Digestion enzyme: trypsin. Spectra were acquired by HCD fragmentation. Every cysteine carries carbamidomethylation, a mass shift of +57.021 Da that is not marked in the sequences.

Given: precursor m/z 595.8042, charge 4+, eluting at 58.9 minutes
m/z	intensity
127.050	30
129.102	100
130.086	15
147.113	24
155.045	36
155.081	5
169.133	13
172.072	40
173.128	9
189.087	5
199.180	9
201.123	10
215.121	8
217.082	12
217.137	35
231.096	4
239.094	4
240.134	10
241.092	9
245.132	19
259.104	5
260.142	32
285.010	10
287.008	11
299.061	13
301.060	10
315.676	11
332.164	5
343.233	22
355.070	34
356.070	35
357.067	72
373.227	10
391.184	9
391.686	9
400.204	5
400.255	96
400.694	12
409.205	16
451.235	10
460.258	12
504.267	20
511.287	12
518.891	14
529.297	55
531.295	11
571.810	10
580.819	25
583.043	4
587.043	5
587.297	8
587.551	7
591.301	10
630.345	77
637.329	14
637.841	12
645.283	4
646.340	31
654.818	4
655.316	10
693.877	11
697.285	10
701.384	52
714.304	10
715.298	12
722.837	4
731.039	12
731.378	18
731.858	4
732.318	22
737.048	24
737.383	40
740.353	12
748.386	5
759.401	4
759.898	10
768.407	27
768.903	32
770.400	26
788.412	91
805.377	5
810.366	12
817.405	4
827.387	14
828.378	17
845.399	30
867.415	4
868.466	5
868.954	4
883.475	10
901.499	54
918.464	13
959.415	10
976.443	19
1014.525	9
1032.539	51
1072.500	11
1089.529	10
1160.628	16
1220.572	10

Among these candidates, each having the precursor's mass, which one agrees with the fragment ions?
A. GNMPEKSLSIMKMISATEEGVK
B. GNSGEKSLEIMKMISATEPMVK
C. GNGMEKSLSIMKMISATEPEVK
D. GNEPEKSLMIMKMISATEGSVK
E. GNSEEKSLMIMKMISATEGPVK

Option E: GNSEEKSLMIMKMISATEGPVK.

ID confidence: 0.99
Marked peaks: 129.10 [y1-H2O], 130.09 [y1-NH3], 147.11 [y1], 155.05 [b2-NH3], 155.08 [GP internal], 172.07 [b2], 173.13 [SL-CO internal], 189.09 [SE-CO internal], 201.12 [SL internal], 217.08 [SE internal], 217.14 [LM-CO internal], 231.10 [TE internal], 241.09 [b3-H2O], 245.13 [LM internal], 259.10 [b3], 260.14 [MK internal], 315.68 [y6++], 332.16 [SLM internal], 343.23 [y3], 373.23 [IMK internal], 391.18 [MKM internal], 400.26 [y4], 460.26 [KSLM internal], 504.27 [MIMK internal], 511.29 [y5-H2O], 529.30 [y5], 571.81 [y11-H2O++], 580.82 [y11++], 591.30 [p-H2O++++], 630.35 [y6], 637.33 [y12-H2O++], 645.28 [b6], 646.34 [y12++], 693.88 [y13-H2O++], 701.38 [y7], 714.30 [b7-H2O], 732.32 [b7], 737.05 [y20+++], 737.38 [y20+++ 13C], 740.35 [b13++], 759.40 [y14-H2O++], 768.41 [y14++], 768.90 [y14++ 13C], 770.40 [y8-H2O], 788.41 [y8], 817.41 [a8], 827.39 [b8-H2O], 828.38 [b8-NH3], 845.40 [b8], 867.42 [b16-NH3++], 868.47 [y16++], 901.50 [y9], 959.42 [b9-NH3], 976.44 [b9], 1014.53 [y10-H2O], 1032.54 [y10], 1072.50 [b10-NH3], 1089.53 [b10], 1160.63 [y11], 1220.57 [b11]